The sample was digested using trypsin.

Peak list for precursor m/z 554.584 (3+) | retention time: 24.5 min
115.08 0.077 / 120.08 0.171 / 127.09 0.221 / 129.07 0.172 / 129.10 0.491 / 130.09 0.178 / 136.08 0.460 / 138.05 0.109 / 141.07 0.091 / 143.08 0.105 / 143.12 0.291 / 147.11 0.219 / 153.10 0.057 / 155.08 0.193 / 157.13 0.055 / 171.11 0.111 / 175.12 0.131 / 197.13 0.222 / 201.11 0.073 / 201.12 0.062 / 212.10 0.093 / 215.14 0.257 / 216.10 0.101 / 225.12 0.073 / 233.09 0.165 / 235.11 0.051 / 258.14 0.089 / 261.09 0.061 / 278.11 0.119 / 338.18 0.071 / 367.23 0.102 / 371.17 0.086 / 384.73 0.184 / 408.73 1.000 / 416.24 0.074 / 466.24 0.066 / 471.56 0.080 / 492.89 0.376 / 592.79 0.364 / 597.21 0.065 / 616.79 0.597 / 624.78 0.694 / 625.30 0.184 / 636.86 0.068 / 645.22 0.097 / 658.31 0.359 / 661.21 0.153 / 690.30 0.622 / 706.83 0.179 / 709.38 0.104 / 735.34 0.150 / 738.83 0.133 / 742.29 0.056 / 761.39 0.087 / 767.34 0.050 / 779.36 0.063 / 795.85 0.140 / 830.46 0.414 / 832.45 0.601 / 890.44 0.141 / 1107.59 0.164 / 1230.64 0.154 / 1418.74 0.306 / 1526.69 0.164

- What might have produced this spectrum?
  AGGPM(ox)GEDDVRAPMSR - 95%

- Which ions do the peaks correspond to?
  - y1 +R, 175.12
- y7^2, 408.73
- y8^2 +D, 466.24
- y11^2 +GED, 616.79
- y12^2 +M(ox), 690.30
- y13^2 +P, 738.83
- y13^3, 492.89
- y14^2 +G, 767.34
- y15^2 +G, 795.85
- b2 +AG, 129.07
- y12-CH4SO^2, 658.31
- y13-CH4SO^2, 706.83
- y14-CH4SO^2, 735.34
- y15-CH4SO, 1526.69
- int. GGP, 212.10
- int. PM(ox)GEDD, 661.21